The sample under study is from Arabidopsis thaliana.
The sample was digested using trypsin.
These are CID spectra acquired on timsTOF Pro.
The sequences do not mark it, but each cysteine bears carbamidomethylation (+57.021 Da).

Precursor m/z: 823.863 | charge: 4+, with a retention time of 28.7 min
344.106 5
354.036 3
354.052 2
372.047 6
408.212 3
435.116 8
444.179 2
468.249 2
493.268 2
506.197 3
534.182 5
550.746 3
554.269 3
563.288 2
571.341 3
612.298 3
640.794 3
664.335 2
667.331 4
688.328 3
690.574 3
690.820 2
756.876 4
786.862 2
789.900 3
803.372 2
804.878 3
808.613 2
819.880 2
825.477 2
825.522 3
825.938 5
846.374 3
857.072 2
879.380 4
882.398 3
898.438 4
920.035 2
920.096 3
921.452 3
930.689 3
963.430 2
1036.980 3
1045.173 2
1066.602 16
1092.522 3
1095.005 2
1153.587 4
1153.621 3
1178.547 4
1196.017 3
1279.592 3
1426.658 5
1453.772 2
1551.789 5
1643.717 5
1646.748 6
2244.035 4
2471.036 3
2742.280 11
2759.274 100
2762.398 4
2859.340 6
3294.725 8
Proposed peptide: CNCVPPGTYGNYDKCQCYASLTTHGGRR (prob. 0.60)
Observed mass: 3291.423 Da
Assignments: y17²⁺ at 1036.98, y19 +GN at 2244.04, y24 at 2759.27, b3 +CNC at 435.12, b4 +V at 534.18, y24-NH3 at 2742.28, int(HGGR) at 408.21